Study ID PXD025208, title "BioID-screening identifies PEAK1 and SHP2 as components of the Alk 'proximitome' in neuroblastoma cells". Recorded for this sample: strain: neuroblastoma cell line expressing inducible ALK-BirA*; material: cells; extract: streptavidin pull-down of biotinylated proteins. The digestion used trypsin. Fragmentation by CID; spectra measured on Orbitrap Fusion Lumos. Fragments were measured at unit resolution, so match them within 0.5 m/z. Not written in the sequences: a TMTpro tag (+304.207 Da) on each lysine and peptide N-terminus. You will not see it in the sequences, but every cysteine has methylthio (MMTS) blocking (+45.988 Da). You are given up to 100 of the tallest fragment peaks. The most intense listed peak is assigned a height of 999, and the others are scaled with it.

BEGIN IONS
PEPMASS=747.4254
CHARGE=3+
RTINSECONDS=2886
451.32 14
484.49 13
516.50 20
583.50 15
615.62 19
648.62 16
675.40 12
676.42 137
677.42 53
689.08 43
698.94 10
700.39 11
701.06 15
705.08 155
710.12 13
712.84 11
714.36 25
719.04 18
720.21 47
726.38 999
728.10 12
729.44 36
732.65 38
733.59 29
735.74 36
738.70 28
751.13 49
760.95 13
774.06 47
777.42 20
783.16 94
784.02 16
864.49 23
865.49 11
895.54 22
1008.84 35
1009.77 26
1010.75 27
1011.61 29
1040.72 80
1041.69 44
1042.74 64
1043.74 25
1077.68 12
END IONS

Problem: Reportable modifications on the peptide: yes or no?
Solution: Yes. Reportable: oxidation on M1 and oxidation on M3.

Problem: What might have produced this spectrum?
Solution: M(+15.99)KM(+15.99)PTFSTPGAK
Probability: 99%

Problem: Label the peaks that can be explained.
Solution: y4 676.42, b8²⁺ 783.16, y4 iso1 677.42, b6²⁺ 689.08, b7²⁺ 732.65, y7 1011.61, y6 864.49, y5 777.42, b3²⁺ 516.50, y6 iso1 865.49

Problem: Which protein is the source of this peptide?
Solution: Neuroblast differentiation-associated protein AHNAK (AHNAK, Q09666), residues 631 to 642.

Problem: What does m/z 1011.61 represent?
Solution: The ion observed at m/z 1011.61 is y7. It represents the last 7 residues (FSTPGAK), charge 1+.

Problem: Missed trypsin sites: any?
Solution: 1 (after K2).